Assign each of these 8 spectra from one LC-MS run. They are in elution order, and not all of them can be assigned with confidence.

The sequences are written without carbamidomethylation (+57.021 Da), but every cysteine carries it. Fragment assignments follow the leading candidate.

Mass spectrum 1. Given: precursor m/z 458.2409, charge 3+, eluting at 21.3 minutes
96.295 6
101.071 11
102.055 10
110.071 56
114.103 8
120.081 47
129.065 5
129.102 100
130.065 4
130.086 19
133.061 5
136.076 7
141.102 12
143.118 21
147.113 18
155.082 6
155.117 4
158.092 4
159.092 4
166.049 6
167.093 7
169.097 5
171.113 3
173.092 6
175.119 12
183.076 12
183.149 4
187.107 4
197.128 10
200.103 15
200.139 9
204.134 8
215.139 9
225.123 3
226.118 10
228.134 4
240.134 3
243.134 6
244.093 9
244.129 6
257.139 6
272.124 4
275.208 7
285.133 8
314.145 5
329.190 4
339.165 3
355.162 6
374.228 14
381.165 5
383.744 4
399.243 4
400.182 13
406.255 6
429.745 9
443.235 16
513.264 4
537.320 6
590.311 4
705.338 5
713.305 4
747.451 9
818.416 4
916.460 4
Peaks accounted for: immonium Q at 101.071 | immonium E at 102.055 | y1-H2O at 129.102 | y1-NH3 at 130.086 | y1 at 147.113 | b2-NH3 at 183.076 | y3-NH3(2+) at 187.107 | b2 at 200.103 | y2 at 275.208 | b3 at 314.145 | y5 at 590.311 | y6 at 705.338 | y7 at 818.416
Peptide call: AQNLQLDAEDKK - 0.90

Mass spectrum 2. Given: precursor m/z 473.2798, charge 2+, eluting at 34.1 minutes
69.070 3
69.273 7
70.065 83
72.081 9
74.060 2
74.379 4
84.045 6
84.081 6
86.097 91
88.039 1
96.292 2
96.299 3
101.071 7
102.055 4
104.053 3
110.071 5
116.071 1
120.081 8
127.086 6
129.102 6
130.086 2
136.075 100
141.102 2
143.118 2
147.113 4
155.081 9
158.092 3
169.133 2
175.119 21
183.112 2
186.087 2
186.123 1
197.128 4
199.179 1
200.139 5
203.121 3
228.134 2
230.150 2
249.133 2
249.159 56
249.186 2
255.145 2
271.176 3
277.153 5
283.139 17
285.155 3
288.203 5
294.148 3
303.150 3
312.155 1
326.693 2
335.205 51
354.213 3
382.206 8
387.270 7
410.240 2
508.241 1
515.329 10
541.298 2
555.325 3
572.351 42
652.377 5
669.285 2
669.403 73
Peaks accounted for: immonium P at 70.065 | immonium V at 72.081 | immonium Q-NH3 at 84.045 | immonium L/I at 86.097 | immonium Q at 101.071 | int(PG-CO) at 127.086 | immonium Y at 136.075 | int(PG) at 155.081 | y1-NH3 at 158.092 | y1 at 175.119 | int(GQ) at 186.087 | int(QV-CO) at 200.139 | int(QV) at 228.134 | a2 at 249.159 | y2-NH3 at 271.176 | b2 at 277.153 | int(PGQ) at 283.139 | int(GQV) at 285.155 | y2 at 288.203 | y6-NH3(2+) at 326.693 | y6(2+) at 335.205 | int(PGQV) at 382.206 | y3 at 387.270 | y4 at 515.329 | y5-NH3 at 555.325 | y5 at 572.351 | y6-NH3 at 652.377 | y6 at 669.403
Peptide call: IYPGQVLR - 0.99

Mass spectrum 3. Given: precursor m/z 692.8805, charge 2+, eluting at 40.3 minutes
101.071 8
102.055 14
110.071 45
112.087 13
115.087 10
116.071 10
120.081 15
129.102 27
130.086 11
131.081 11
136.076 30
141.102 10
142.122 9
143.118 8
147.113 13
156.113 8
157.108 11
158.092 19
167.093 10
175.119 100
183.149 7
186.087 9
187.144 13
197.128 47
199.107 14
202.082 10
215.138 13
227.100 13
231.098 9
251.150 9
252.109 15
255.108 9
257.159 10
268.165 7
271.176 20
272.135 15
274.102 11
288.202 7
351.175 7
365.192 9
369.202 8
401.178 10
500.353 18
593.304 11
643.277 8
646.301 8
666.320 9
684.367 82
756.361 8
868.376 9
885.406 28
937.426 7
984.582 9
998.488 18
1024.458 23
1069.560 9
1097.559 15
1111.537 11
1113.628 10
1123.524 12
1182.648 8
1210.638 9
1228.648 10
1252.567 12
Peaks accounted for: immonium Q at 101.071 | immonium E at 102.055 | immonium R-NH3 at 112.087 | y1-H2O at 157.108 | y1-NH3 at 158.092 | y1 at 175.119 | b2-NH3 at 255.108 | y2-NH3 at 271.176 | b2 at 272.135 | y2 at 288.202 | b3 at 401.178 | y4 at 500.353 | b5 at 643.277 | p-NH3(2+) at 684.367 | b6 at 756.361 | b7-NH3 at 868.376 | b7 at 885.406 | y8 at 984.582 | b8 at 998.488 | a9 at 1069.560 | b9 at 1097.559 | y9 at 1113.628 | a10 at 1182.648 | b10 at 1210.638 | y10 at 1228.648
Peptide call: RDEQNLELVLR - 0.99

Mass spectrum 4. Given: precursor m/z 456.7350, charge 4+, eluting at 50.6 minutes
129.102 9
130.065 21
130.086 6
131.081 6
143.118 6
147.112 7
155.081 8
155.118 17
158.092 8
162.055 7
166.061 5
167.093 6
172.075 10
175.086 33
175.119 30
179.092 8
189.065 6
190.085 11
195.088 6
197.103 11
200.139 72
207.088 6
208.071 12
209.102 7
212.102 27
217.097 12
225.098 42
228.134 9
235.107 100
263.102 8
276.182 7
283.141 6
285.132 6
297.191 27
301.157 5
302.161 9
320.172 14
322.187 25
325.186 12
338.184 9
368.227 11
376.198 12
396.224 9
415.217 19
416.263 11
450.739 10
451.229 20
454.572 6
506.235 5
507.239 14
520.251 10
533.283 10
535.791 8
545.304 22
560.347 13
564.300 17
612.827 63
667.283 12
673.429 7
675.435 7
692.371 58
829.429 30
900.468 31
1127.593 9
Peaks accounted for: int(PG) at 155.081 | y1-NH3 at 158.092 | y1 at 175.119 | int(SH-CO) at 197.103 | int(SH-H2O) at 207.088 | int(AH) at 209.102 | int(PGG) at 212.102 | int(SH) at 225.098 | int(GGI) at 228.134 | a2 at 235.107 | b2 at 263.102 | int(HF) at 285.132 | int(LSH-H2O) at 320.172 | int(IAH) at 322.187 | int(PGGI) at 325.186 | int(LSH) at 338.184 | int(PGGIA) at 396.224 | y6(2+) at 415.217 | y3 at 416.263 | y7(2+) at 450.739 | y12(3+) at 454.572 | int(PGGIAH) at 533.283 | y9(2+) at 535.791 | y4 at 545.304 | y10(2+) at 564.300 | y11(2+) at 612.827 | y5 at 692.371 | y6 at 829.429 | y7 at 900.468 | y10 at 1127.593
Peptide call: DFLSHPGGIAHFEQLR - 0.99

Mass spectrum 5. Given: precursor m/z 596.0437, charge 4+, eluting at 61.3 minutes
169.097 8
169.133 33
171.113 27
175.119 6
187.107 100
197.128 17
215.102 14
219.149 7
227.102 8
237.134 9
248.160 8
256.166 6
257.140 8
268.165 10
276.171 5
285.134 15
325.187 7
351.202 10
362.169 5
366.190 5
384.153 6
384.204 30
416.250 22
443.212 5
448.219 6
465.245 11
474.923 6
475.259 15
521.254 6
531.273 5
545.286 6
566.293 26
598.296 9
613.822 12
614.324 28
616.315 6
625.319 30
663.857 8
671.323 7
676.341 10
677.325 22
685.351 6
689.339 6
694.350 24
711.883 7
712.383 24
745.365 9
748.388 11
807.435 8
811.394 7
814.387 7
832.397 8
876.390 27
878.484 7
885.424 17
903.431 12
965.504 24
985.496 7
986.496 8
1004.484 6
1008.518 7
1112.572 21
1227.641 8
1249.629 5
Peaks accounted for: y4 at 521.254 | b6 at 685.351 | b12(2+) at 689.339 | y7 at 876.390 | y8 at 1004.484
Peptide call: AKQDLEMEALTFKPEEWGMK - 0.60

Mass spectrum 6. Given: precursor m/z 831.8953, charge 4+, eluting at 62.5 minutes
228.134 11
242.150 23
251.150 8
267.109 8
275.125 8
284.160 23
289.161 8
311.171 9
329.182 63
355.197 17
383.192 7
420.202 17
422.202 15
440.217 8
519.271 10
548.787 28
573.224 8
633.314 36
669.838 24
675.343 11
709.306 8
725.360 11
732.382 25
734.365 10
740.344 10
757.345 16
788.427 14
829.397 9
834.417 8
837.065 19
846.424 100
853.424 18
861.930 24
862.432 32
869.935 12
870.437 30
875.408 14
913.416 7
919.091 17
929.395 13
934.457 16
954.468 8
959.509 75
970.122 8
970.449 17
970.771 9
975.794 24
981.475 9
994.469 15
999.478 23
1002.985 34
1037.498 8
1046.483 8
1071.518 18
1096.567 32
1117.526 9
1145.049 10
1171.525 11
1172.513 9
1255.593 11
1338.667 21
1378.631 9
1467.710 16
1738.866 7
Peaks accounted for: int(NL) at 228.134 | int(LAG) at 242.150 | int(HL) at 251.150 | int(HE) at 267.109 | int(HH) at 275.125 | y2 at 289.161 | b3-H2O at 311.171 | b3 at 329.182 | b4-NH3 at 383.192 | y3 at 420.202 | b5-NH3 at 440.217 | y4 at 519.271 | y9(2+) at 548.787 | y5 at 633.314 | y12(2+) at 669.838 | y13-H2O(2+) at 725.360 | y6 at 732.382 | y13(2+) at 734.365 | y7-NH3 at 829.397 | y15(2+) at 834.417 | y22(3+) at 837.065 | y7 at 846.424 | y16(2+) at 869.935 | y23(3+) at 875.408 | y24(3+) at 919.091 | y17(2+) at 934.457 | y8 at 959.509 | y26(3+) at 975.794 | y18-NH3(2+) at 994.469 | y18(2+) at 1002.985 | y19(2+) at 1071.518 | y9 at 1096.567 | y20(2+) at 1145.049 | y12 at 1338.667 | y13 at 1467.710 | y16 at 1738.866
Peptide call: TNLAGLMDGYFHHEASIEGGQHLNVNVMNR - 0.99

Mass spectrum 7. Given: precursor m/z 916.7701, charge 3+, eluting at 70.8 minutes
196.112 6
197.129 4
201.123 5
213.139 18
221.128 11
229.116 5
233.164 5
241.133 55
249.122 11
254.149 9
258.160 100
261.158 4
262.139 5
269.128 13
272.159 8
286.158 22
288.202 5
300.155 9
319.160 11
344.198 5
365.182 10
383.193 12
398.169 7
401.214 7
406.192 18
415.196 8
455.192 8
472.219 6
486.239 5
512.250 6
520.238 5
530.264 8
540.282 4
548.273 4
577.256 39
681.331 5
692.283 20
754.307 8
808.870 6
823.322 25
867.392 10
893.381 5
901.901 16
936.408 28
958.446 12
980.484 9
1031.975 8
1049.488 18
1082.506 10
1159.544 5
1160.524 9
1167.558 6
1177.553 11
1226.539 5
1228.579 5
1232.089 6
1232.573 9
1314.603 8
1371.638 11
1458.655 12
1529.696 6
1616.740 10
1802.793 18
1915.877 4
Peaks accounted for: int(VE-CO) at 201.123 | int(TF-CO) at 221.128 | int(VE) at 229.116 | int(FL-CO) at 233.164 | int(TF) at 249.122 | int(GLT-H2O) at 254.149 | a2 at 258.160 | int(FL) at 261.158 | y2 at 262.139 | int(GLT) at 272.159 | b2 at 286.158 | int(EGL) at 300.155 | y3 at 319.160 | y4 at 406.192 | b3 at 415.196 | b4 at 472.219 | y5 at 520.238 | y6 at 577.256 | y7 at 692.283 | y16(2+) at 808.870 | y8 at 823.322 | y18-NH3(2+) at 893.381 | y18(2+) at 901.901 | y9 at 936.408 | y19(2+) at 958.446 | y20(2+) at 1031.975 | y10 at 1049.488 | y21(2+) at 1082.506 | y11-H2O at 1159.544 | y11-NH3 at 1160.524 | y23(2+) at 1167.558 | y11 at 1177.553 | y12 at 1314.603 | y13 at 1371.638 | y14 at 1458.655 | y15 at 1529.696 | y16 at 1616.740 | y18 at 1802.793 | y19 at 1915.877
Peptide call: WVEGLTFLGESASGHQILMDGNSGDK - 0.99

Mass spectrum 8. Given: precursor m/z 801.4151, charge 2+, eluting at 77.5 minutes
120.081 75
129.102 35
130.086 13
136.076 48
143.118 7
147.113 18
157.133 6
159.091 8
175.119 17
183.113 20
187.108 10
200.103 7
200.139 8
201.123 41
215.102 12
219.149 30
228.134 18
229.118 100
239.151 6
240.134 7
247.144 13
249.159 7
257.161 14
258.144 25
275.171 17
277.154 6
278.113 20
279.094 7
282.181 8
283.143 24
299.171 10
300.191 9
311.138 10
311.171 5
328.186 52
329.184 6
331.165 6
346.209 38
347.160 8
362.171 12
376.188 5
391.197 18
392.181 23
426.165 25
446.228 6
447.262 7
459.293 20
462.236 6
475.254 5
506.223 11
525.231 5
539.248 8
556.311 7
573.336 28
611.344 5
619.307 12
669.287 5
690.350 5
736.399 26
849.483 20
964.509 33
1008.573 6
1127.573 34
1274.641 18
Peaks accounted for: immonium F at 120.081 | y1-H2O at 129.102 | y1-NH3 at 130.086 | immonium Y at 136.076 | y1 at 147.113 | int(DV-CO) at 187.108 | int(AQ) at 200.103 | int(NL-CO) at 200.139 | a2 at 201.123 | int(DV) at 215.102 | int(VF-CO) at 219.149 | int(NL) at 228.134 | b2 at 229.118 | int(VF) at 247.144 | int(LY-CO) at 249.159 | y2-H2O at 257.161 | y2-NH3 at 258.144 | y2 at 275.171 | int(LY) at 277.154 | int(YN) at 278.113 | int(FY-CO) at 283.143 | int(NLA) at 299.171 | a3 at 300.191 | int(FY) at 311.138 | b3 at 328.186 | y3-NH3 at 329.184 | y3 at 346.209 | int(DVF) at 362.171 | int(LYN) at 391.197 | int(YDL) at 392.181 | int(FYD) at 426.165 | a4 at 447.262 | y4 at 459.293 | int(YNLA) at 462.236 | b4 at 475.254 | int(DLYN) at 506.223 | int(DVFY) at 525.231 | int(FYDL) at 539.248 | y5-NH3 at 556.311 | y5 at 573.336 | y6 at 736.399 | y7 at 849.483 | y8 at 964.509 | y9 at 1127.573 | y10 at 1274.641
Peptide call: LDVFYDLYNLAQK - 0.99

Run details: The sample was taken from Escherichia coli. Enzymatic digestion was performed using trypsin. The fragmentation method was HCD, and the measurements were made on Q Exactive.